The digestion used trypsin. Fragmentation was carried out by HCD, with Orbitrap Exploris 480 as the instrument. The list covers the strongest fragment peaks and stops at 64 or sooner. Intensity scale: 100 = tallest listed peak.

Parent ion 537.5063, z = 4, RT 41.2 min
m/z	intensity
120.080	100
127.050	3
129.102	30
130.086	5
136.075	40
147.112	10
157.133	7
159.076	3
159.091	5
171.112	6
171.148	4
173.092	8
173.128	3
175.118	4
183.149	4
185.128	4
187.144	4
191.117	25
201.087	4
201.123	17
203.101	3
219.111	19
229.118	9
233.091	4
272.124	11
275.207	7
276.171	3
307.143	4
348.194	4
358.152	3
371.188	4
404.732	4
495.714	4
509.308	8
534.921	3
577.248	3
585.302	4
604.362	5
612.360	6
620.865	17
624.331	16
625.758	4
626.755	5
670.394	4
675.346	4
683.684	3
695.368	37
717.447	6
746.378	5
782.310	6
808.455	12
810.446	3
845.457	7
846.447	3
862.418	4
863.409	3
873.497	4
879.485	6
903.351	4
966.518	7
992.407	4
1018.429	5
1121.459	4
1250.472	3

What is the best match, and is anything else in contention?
FAEPTHDGYYSAIADSFKK
Chance of being right: 99%

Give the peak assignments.
147.112,y1+
275.207,y2+
509.308,y4+
624.331,y5+
695.368,y6+
348.194,y6++
808.455,y7+
404.732,y7++
879.485,y8+
966.518,y9+
675.346,y12++
219.111,b2+
1018.429,b9+
129.102,y1-H2O+
130.086,y1-NH3+
625.758,b11-H2O++
191.117,a2+
157.133,internal-AI-CO
159.076,internal-SA
173.092,internal-AE-CO
185.128,internal-AI
201.087,internal-AE
276.171,internal-FK
120.080,imm(F)
136.075,imm(Y)

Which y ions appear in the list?
y1, y2, y4, y5, y6, y7, y8, y9 and y12.

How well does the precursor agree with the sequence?
By calculation the m/z is 537.5075, which means an error of -2.2 ppm.

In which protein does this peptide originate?
Phosphoacetylglucosamine mutase (pgm-3, Q19680), residues 183 to 201.

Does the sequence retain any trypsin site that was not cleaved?
n = 1; after K18.